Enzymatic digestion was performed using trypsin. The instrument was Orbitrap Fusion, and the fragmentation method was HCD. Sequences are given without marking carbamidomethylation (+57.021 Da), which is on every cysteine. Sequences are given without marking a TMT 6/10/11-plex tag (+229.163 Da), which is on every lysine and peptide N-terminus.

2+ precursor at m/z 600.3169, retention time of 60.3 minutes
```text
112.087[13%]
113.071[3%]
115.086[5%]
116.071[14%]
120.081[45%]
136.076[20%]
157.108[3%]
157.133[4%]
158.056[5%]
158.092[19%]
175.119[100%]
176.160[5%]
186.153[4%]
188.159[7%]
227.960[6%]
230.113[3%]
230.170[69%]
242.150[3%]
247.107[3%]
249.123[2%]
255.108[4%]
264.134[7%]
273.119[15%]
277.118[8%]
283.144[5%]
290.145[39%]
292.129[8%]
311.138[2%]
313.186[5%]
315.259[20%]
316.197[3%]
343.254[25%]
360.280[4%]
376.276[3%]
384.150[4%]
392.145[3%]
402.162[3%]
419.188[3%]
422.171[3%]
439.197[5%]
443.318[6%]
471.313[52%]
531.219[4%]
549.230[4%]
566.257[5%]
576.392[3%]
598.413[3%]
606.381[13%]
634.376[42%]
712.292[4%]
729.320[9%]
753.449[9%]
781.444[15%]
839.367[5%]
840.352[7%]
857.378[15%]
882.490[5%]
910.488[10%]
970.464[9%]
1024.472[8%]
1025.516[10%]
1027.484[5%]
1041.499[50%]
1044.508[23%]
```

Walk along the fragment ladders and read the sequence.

Precursor neutral mass is 1198.619 Da (m/z 600.3169, charge state 2+).

y ladder as read from the C-terminus, with water plus a proton (19.018) as the base:
y1 175.119: +156.101 = R
y2 290.145: +115.026 = D
y3 419.188: +129.043 = E
y4 566.257: +147.069 = F
y5 729.320: +163.063 = Y
y6 857.378: +128.058 = Q
Last y -> MH+ (whole peptide): 342.25 = L/I with the terminal +229.16

Series: b; read from: N-terminus; start: a proton (1.007):
b1 343.254: +342.247 = L/I with the terminal +229.16
b2 471.313: +128.059 = Q
b3 634.376: +163.063 = Y
b4 781.444: +147.068 = F
b5 910.488: +129.044 = E
b6 1025.516: +115.028 = D
What is left from the last b ion to MH+ less water: 156.10 = R

The spectrum matches IQYFEDR, whose calculated mass is 1198.619 Da. The masses do not tell L from I, so that choice is not read from the ladders.

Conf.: near certain, 99%
What each peak is: Imm-R-NH3 at 112.087 | Imm-F at 120.081 | Imm-Y at 136.076 | y1-H2O at 157.108 | y1-NH3 at 158.092 | y1 at 175.119 | intact tag at 230.170 | internal FE-CO at 249.123 | internal QY-CO at 264.134 | y2-NH3 at 273.119 | internal FE at 277.118 | internal YF-CO at 283.144 | y2 at 290.145 | internal QY at 292.129 | internal YF at 311.138 | a1 at 315.259 | b1 at 343.254 | internal FED at 392.145 | y3-NH3 at 402.162 | y3 at 419.188 | internal QYF at 439.197 | a2 at 443.318 | b2 at 471.313 | y4-NH3 at 549.230 | y4 at 566.257 | a3 at 606.381 | b3 at 634.376 | y5-NH3 at 712.292 | y5 at 729.320 | a4 at 753.449 | b4 at 781.444 | y6-H2O at 839.367 | y6-NH3 at 840.352 | y6 at 857.378 | a5 at 882.490 | b5 at 910.488 | b6 at 1025.516